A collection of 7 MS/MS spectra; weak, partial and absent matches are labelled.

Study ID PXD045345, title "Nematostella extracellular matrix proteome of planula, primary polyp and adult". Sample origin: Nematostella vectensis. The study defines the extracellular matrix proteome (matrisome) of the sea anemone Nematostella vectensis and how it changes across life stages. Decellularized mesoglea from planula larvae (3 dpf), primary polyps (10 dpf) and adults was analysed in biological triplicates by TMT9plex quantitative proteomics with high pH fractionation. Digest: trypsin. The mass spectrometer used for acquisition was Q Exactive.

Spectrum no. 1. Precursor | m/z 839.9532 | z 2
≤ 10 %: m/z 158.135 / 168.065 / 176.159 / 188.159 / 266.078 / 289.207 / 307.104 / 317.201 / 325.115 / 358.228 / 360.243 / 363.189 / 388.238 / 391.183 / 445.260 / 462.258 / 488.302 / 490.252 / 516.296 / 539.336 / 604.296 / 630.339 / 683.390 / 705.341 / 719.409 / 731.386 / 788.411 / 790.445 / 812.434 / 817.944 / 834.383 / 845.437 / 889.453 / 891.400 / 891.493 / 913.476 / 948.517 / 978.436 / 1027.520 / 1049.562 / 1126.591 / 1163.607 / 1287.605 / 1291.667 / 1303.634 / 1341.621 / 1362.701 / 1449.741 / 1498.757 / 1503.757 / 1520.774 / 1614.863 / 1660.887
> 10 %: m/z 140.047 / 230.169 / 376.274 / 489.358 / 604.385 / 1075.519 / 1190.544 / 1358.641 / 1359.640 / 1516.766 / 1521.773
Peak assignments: whole tag at 230.169; a1 at 289.207; b1 at 317.201; a2 at 360.243; y1 at 376.274; b2 at 388.238; b3 at 445.260; a4 at 488.302; y2 at 489.358; b4 at 516.296; y3 at 604.385; b5 at 630.339; y4 at 719.409; b6 at 731.386; b7 at 788.411; y5 at 790.445; b8 at 889.453; y6 at 891.493; y7 at 948.517; y8 at 1049.562; b10 at 1075.519; y9 at 1163.607; b11 at 1190.544; y11 at 1291.667; b12 at 1303.634; y12 at 1362.701
Peptide call: (tmt)-SAGANTGTADDLK(tmt)
Conf.: very high, 99%
Modified residues: a TMT 6/10/11-plex tag on the N-terminus and a TMT 6/10/11-plex tag on K13 | Share of listed intensity explained: 42% | Bond coverage: 12 of 12 | Organism: Nematostella vectensis

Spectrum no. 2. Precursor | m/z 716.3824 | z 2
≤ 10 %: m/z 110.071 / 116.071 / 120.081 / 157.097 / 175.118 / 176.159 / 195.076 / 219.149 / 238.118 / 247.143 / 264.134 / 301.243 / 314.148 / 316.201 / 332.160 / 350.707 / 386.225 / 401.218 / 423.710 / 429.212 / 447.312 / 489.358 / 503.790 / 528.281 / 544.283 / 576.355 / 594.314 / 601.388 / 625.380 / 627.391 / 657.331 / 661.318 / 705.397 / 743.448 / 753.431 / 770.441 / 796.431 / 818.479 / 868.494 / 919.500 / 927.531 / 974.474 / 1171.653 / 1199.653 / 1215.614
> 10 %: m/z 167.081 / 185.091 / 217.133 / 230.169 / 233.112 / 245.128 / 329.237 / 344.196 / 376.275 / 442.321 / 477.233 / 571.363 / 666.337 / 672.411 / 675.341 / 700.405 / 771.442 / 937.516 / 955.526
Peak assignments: imm(F) at 120.081; int(PS-CO) at 157.097; int(PS-H2O) at 167.081; int(PS) at 185.091; int(PF-CO) at 217.133; int(FV-CO) at 219.149; whole tag at 230.169; y2 at 233.112; int(PF) at 245.128; int(FV) at 247.143; a1 at 301.243; int(SPF-H2O) at 314.148; b1 at 329.237; int(SPF) at 332.160; int(PFV) at 344.196; int(PSPF) at 429.212; b2 at 442.321; y4 at 477.233; int(PSPFV) at 528.281; b3 at 571.363; y6 at 661.318; a4 at 672.411; b4 at 700.405; a5 at 743.448; b5-H2O at 753.431; b5 at 771.442; b6 at 868.494; a7 at 927.531; b7-H2O at 937.516; b7 at 955.526; a9 at 1171.653; b9 at 1199.653
Peptide call: (tmt)-VIEEAPSPFVD
Conf.: very high, 99%
Modified residues: a TMT 6/10/11-plex tag on the N-terminus | Share of listed intensity explained: 80% | Bond coverage: 8 of 10 | Organism: Nematostella vectensis

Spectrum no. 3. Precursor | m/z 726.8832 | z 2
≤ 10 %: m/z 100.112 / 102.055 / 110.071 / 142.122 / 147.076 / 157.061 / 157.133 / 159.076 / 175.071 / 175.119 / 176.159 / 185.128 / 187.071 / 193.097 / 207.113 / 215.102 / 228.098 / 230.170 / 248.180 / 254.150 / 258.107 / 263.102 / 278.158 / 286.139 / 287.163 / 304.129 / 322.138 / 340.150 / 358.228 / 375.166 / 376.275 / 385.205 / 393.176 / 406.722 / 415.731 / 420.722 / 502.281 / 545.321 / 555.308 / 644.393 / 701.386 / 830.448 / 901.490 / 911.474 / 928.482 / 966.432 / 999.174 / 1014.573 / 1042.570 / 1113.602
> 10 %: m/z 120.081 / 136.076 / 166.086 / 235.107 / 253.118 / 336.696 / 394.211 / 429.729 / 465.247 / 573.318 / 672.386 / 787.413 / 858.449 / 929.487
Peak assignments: imm(F) at 120.081; int(SS-CO) at 147.076; int(SS-H2O) at 157.061; int(AI-CO) at 157.133; int(SA) at 159.076; y1 at 166.086; int(SS) at 175.071; int(AI) at 185.128; int(DA) at 187.071; int(VD) at 215.102; whole tag at 230.170; y2-H2O at 235.107; y2 at 253.118; int(DAA) at 258.107; int(AVD) at 286.139; y3-H2O at 322.138; y3 at 340.150; b1 at 358.228; y4-H2O at 393.176; b3 at 502.281; a4 at 545.321; b4-H2O at 555.308; b4 at 573.318; a5 at 644.393; b5 at 672.386; b6 at 787.413; b7 at 858.449; a8 at 901.490; b8-H2O at 911.474; b8 at 929.487; a9 at 1014.573; b9 at 1042.570; b10 at 1113.602
Peptide call: (tmt)-QGSAVDAAIASSF
Conf.: very high, 99%
Modified residues: a TMT 6/10/11-plex tag on the N-terminus | Share of listed intensity explained: 65% | Bond coverage: 11 of 12 | Organism: Nematostella vectensis

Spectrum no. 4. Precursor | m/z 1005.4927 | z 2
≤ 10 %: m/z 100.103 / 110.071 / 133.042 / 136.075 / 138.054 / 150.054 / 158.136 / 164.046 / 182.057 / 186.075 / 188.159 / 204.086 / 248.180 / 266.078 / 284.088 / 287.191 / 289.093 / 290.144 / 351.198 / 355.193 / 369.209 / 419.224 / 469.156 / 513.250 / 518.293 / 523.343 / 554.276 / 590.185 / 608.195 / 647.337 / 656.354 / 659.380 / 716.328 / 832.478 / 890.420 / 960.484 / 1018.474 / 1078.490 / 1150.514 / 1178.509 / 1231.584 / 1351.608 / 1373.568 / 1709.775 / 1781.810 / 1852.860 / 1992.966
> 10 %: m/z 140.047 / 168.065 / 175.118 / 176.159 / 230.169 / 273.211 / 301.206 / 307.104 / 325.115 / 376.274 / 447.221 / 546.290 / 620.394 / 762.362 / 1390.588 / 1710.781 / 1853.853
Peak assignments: imm(C(cam)) at 133.042; imm(Y) at 136.075; y1 at 175.118; whole tag at 230.169; a1 at 273.211; b1 at 301.206; b5 at 656.354; y6 at 659.380; y10 at 1078.490; b11 at 1351.608; y16 at 1709.775
Peptide call: (tmt)-APSGNYIC(cam)SGDITGNVR
Conf.: moderate, 65%

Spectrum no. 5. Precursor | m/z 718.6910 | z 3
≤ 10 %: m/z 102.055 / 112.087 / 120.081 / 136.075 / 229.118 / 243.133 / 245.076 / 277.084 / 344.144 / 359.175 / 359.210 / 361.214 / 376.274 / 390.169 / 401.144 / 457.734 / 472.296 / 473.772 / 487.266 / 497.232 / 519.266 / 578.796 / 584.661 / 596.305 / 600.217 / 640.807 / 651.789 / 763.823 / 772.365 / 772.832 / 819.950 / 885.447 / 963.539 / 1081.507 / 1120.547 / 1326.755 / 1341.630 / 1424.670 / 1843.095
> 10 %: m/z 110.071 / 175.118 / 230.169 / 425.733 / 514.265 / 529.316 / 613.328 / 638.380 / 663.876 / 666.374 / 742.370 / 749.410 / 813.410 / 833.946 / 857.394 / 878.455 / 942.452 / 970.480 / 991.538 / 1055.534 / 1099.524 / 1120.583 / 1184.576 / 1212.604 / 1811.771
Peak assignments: imm(E) at 102.055; imm(H) at 110.071; imm(R-NH3) at 112.087; y1 at 175.118; int(ID) at 229.118; whole tag at 230.169; int(EL) at 243.133; int(DE) at 245.076; int(M(ox)E) at 277.084; int(DEV) at 344.144; b1 at 359.210; int(M(ox)EL) at 390.169; b2 at 472.296; y4-NH3 at 497.232; y4 at 514.265; b7-H2O^2 at 519.266; b3 at 529.316; y5-NH3 at 596.305; y5 at 613.328; a4 at 638.380; b4 at 666.374; y6 at 742.370; b5-CH4SO at 749.410; b5 at 813.410; y7 at 857.394; b6-CH4SO at 878.455; b6 at 942.452; y8 at 970.480; b7-CH4SO at 991.538; b7 at 1055.534; y9-H2O at 1081.507; y9 at 1099.524; b8-CH4SO at 1120.583; b8 at 1184.576; y10 at 1212.604
Peptide call: (tmt)-ELGHM(ox)ELEIDEVLN(-nh3)ER
Conf.: moderate, 70%

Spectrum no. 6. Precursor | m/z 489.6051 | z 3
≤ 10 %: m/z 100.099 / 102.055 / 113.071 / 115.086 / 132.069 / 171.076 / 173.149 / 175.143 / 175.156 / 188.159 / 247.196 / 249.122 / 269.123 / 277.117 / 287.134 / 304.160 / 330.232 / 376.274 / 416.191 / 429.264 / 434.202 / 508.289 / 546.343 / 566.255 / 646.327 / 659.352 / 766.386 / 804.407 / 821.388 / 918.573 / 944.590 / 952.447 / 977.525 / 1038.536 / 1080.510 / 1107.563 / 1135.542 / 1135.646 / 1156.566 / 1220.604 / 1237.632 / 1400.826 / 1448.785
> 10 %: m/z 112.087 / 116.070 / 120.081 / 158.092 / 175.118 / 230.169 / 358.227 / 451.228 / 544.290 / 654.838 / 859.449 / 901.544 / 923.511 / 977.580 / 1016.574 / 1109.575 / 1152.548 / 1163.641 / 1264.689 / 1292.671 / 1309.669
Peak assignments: imm(R-NH3) at 112.087; y1-NH3 at 158.092; y1 at 175.118; whole tag at 230.169; int(IM(diox)) at 277.117; b2 at 429.264; y3-NH3 at 434.202; y3 at 451.228; b3 at 544.290; y4 at 566.255; b4 at 901.544; y5 at 923.511; b5 at 1016.574; y6 at 1038.536; a7 at 1264.689; b7 at 1292.671
Peptide call: (tmt)-AQDK(tmt)DIM(diox)R
Conf.: moderate, 80%

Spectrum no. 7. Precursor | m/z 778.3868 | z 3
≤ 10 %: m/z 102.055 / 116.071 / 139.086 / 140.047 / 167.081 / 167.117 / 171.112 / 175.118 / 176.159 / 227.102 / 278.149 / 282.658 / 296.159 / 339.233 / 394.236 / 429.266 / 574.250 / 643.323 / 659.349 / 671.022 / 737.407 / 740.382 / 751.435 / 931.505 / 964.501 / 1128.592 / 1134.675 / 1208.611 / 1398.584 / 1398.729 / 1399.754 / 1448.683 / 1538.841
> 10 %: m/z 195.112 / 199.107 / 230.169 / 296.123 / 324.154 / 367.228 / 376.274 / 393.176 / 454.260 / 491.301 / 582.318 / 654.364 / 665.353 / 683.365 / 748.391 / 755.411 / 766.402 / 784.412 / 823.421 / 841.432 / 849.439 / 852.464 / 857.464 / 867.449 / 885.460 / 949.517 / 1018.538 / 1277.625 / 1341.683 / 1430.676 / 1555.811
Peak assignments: imm(E) at 102.055; int(PP-CO) at 167.117; int(TP-CO) at 171.112; int(PP) at 195.112; int(TP) at 199.107; whole tag at 230.169; int(PPT-H2O) at 278.149; b3-H2O^2 at 282.658; int(PPT) at 296.159; a1 at 339.233; b1 at 367.228; y1 at 376.274; b2 at 454.260; y2 at 491.301; int(PPTYD) at 574.250; b3 at 582.318; y3 at 654.364; b4-H2O at 665.353; b4 at 683.365; y4-H2O at 737.407; y4 at 755.411; b5-H2O at 766.402; b5 at 784.412; y5 at 852.464; a6 at 857.464; b6-H2O at 867.449; b6 at 885.460; y6-H2O at 931.505; y6 at 949.517; b7-H2O at 964.501; y10-H2O at 1430.676; y10 at 1448.683
Peptide call: (tmt)-HSQTTTPP(ox)EC(cam)PPTYDK(tmt)
Conf.: moderate, 65%
Could also be: (tmt)-HSQTTTP(ox)PEC(cam)PPTYDK(tmt) (very low, 5%)
These differ only in where the modification sits.